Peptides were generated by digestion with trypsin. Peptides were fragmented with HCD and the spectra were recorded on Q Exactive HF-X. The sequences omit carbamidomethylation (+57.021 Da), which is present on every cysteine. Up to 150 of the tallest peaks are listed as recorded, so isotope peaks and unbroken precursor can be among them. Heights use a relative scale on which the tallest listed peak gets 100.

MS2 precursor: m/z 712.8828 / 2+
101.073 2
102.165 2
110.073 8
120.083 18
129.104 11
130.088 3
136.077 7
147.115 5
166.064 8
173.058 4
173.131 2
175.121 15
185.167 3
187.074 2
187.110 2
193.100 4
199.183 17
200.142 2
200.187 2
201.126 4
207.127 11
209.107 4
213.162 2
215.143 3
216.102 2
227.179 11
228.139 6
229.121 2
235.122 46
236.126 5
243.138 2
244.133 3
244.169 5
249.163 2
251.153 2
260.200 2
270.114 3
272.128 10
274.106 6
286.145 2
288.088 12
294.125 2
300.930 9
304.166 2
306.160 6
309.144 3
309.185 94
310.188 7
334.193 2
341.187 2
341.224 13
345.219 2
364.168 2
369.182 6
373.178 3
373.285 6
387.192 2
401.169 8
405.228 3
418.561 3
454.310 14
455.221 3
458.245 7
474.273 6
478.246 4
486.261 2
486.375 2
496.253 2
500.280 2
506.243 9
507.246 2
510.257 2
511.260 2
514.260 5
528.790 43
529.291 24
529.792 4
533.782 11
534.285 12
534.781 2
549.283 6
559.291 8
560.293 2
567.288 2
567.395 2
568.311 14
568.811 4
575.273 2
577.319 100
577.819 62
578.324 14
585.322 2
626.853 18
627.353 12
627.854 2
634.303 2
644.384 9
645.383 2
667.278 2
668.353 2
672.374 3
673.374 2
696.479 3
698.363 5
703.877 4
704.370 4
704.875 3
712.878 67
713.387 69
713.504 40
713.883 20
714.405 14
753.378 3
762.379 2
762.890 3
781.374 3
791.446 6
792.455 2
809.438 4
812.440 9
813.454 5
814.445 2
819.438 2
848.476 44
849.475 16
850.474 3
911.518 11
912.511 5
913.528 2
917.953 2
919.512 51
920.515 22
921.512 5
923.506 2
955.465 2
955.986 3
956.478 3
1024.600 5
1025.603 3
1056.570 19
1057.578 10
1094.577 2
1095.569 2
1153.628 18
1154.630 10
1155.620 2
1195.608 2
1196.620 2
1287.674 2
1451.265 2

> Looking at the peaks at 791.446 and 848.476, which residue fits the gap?
The peaks are 57.030 apart, matching glycine (G) with residue mass 57.021.

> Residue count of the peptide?
Peptide length = 14 residues.

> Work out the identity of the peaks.
m/z 175.121: y_1
m/z 304.166: y_2
m/z 474.273: y_4
m/z 644.384: y_6
m/z 791.446: y_7
m/z 848.476: y_8
m/z 919.512: y_9
m/z 1056.570: y_10
m/z 528.790: y_10^2
m/z 1153.628: y_11
m/z 577.319: y_11^2
m/z 626.853: y_12^2
m/z 173.058: b_2
m/z 272.128: b_3
m/z 369.182: b_4
m/z 506.243: b_5
m/z 634.303: b_7
m/z 781.374: b_8
m/z 568.311: y_11-H2O^2
m/z 244.133: a_3
m/z 341.187: a_4
m/z 478.246: a_5
m/z 753.378: a_8
m/z 703.877: p-H2O^2
m/z 712.878: p^2
m/z 207.127: internal PH-CO
m/z 209.107: internal HA
m/z 215.143: internal LE-CO
m/z 228.139: internal GLG
m/z 235.122: internal PH
m/z 243.138: internal LE
m/z 306.160: internal PHA
m/z 334.193: internal VPH
m/z 341.224: internal GLGL
m/z 405.228: internal VPHA
m/z 510.257: internal PHAGF
m/z 110.073: imm H
m/z 120.083: imm F
m/z 236.126: internal PH iso1
m/z 507.246: b_5 iso1
m/z 529.291: y_10^2 iso1
m/z 529.792: y_10^2 iso2
m/z 568.811: y_11-H2O^2 iso1
m/z 577.819: y_11^2 iso1
m/z 578.324: y_11^2 iso2
m/z 627.353: y_12^2 iso1
m/z 627.854: y_12^2 iso2
m/z 645.383: y_6 iso1
m/z 792.455: y_7 iso1
m/z 849.475: y_8 iso1
m/z 850.474: y_8 iso2
m/z 920.515: y_9 iso1
m/z 921.512: y_9 iso2
m/z 1057.578: y_10 iso1
m/z 1154.630: y_11 iso1

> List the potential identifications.
GDVPHAGFGLGLER
Posterior probability: 99%